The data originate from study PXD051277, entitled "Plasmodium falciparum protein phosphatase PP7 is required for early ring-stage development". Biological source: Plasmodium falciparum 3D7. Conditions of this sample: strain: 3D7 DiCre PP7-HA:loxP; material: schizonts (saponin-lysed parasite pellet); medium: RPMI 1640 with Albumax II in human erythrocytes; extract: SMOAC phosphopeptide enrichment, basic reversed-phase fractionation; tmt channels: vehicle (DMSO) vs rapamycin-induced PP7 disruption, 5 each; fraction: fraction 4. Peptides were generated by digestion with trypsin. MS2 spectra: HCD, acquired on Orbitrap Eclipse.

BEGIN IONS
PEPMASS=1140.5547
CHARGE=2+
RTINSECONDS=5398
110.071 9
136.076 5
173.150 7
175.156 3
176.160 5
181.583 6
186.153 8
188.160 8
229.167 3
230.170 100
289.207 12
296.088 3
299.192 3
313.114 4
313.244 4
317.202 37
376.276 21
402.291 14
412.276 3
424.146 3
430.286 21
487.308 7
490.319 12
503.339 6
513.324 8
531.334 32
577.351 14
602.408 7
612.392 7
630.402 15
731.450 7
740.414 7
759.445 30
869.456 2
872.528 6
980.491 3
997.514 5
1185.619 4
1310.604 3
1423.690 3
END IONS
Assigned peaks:
y(1)	376.28
y(2)	490.32
y(3)	577.35
y(4)	740.41
y(5)	869.46
y(6)	997.51
b(1)	317.20
b(2)	430.29
b(3)	531.33
b(4)	630.40
b(5)	759.45
b(6)	872.53
y(6)-NH3	980.49
y(9)-H3PO4	1310.60
y(10)-H3PO4	1423.69
b(2)-H2O	412.28
b(3)-H2O	513.32
b(4)-H2O	612.39
b(9)-H3PO4	1185.62
a(1)	289.21
a(2)	402.29
a(3)	503.34
a(4)	602.41
a(5)	731.45
Imm-Y	136.08
cleaved tag	230.17
Proposed peptide: [TMT6plex]-SITVEIES[Phospho]DQEYSNK[TMT6plex]
Reliability: secure
Elemental formula: C89[13C]8H157N20[15N]2O38P | Precursor mass error: -1.2 ppm | Explained intensity: 84% | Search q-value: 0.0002 | Organism: Plasmodium falciparum | Precursor neutral mass: 2279.095 Da | Stretches of unproven order: E7-D9